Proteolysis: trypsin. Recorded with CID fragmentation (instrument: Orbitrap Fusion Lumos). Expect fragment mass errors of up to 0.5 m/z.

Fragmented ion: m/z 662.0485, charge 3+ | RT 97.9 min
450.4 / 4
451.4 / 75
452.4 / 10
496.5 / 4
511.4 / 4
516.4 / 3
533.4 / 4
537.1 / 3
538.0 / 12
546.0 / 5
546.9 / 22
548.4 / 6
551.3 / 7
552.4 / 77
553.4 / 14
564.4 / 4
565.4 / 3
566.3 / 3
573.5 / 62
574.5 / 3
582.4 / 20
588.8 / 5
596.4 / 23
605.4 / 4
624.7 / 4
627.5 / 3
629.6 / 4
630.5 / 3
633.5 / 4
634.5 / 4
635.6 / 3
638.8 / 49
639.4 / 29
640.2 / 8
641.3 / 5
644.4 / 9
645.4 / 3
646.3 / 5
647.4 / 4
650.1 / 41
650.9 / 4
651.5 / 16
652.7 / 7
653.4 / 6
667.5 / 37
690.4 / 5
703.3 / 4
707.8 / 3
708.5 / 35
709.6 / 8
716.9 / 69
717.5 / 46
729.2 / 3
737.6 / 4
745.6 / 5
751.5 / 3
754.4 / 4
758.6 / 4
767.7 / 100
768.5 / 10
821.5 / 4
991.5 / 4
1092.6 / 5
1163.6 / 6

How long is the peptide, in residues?
Residues: 13.

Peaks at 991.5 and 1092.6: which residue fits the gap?
A gap of 101.1 fits threonine (T), residue mass 101.0.

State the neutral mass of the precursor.
With 1.00728 as the proton mass, (m/z − 1.00728) × 3 = 1983.124 Da.

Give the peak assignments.
451.4: y1; 552.4: y2; 651.5: y3; 708.5: y4; 821.5: y5; 991.5: b6; 1092.6: b7; 546.9: b7++; 1163.6: b8; 582.4: b8++; 638.8: b9++; 667.5: b10++; 716.9: b11++; 767.7: b12++; 633.5: y3-H2O; 538.0: b7-H2O++; 573.5: b8-H2O++; 452.4: y1 M+1; 553.4: y2 M+1; 709.6: y4 M+1

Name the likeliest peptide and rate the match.
[+304.2071]-MTPEDLTAIGVTK[+304.2071] - high

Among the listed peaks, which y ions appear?
y1, y2, y3, y4 and y5.